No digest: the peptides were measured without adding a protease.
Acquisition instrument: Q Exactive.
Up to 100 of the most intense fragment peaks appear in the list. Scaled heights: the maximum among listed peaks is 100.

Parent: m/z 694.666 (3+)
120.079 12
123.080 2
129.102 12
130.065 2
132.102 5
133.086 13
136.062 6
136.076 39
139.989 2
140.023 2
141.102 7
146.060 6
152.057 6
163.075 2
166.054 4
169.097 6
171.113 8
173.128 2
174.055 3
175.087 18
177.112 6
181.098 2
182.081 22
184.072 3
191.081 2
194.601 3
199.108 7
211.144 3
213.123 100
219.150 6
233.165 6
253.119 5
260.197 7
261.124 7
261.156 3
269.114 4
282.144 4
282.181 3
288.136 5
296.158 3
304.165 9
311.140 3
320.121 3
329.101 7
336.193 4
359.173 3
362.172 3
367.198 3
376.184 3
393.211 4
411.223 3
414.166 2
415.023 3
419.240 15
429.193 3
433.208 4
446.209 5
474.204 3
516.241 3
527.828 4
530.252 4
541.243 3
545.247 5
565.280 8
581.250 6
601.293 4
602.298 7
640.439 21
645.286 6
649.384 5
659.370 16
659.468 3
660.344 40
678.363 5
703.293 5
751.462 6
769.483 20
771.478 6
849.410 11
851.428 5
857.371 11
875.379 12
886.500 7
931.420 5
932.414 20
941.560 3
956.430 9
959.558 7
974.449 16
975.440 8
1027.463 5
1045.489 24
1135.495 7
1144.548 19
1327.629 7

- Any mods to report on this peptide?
  No, none.

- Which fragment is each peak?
  213.123 (y2), 136.076 (imm. Y), 1045.489 (b10), 1144.548 (b11), 974.449 (b9), 875.379 (b8), 857.371 (b8-H2O), 956.430 (b9-H2O), 1327.629 (b13-H2O), 141.102 (a2), 169.097 (b2), 645.286 (b6), 1027.463 (b10-H2O), 703.293 (internal-PPSYEE), 393.211 (y4-H2O), 282.144 (internal-PPS), 411.223 (y4), 362.172 (internal-YPT), 516.241 (b5), 296.158 (y3-H2O), 414.166 (internal-SYY)

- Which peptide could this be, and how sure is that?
  APPSYEETVAVNSYYPTPP - 99%

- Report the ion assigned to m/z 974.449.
  At m/z 974.449: b9, corresponding to the first 9 residues (APPSYEETV), charge 1+.

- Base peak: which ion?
  Peak m/z 213.123 -> y2: the last 2 residues (PP), charge 1+.

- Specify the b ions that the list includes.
  b2, b5, b6, b8, b9, b10 and b11.

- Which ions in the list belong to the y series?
  y2 and y4.